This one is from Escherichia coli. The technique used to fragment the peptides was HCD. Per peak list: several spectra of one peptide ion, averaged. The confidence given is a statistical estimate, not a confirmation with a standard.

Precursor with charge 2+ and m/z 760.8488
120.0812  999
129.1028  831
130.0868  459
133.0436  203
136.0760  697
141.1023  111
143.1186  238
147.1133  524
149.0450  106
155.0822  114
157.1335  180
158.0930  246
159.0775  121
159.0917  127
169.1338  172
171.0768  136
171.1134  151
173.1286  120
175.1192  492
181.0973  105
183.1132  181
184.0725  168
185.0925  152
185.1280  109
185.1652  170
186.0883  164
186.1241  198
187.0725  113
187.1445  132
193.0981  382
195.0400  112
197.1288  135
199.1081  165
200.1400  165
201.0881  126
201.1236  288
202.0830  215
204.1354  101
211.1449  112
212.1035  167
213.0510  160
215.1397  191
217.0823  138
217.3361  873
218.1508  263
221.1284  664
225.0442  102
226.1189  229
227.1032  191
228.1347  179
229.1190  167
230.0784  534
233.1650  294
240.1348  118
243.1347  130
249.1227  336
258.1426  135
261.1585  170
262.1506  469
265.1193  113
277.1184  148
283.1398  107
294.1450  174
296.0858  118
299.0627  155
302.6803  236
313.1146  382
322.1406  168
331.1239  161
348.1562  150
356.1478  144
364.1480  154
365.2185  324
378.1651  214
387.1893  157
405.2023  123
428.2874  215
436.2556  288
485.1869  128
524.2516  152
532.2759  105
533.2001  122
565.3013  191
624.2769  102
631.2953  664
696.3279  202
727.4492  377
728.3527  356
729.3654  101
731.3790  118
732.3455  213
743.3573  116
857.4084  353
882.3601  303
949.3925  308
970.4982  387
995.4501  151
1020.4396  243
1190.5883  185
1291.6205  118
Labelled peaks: 147.1133 = y1 +K, 218.1508 = y2 +A, 365.2185 = y3 +F, 436.2556 = y4 +A, 565.3013 = y5 +E, 728.3527 = y6 +Y, 857.4084 = y7 +E, 970.4982 = y8 +L, 1190.5883 = y9 +Y[Carbamidomethyl], 1291.6205 = y10 +T, 230.0784 = b2 +ND, 331.1239 = b3 +T, 129.1028 = y1-H2O, 130.0868 = y1-NH3, 200.1400 = y2-H2O, 201.1236 = y2-NH3, 213.0510 = b2-NH3, 313.1146 = b3-H2O, 533.2001 = b4-H2O, 202.0830 = a2, 348.1562 = EAF internal, 364.1480 = YEA internal, 120.0812 = imm(F), 136.0760 = imm(Y), 729.3654 = y6 M+1
Candidates:
1. NDTY[Carbamidomethyl]LEYEAFAK [high]
Chemical formula: C69H97N15O24
Calculated monoisotopic mass: 1519.6831 Da
Share of listed intensity explained: 36%
Species: Escherichia coli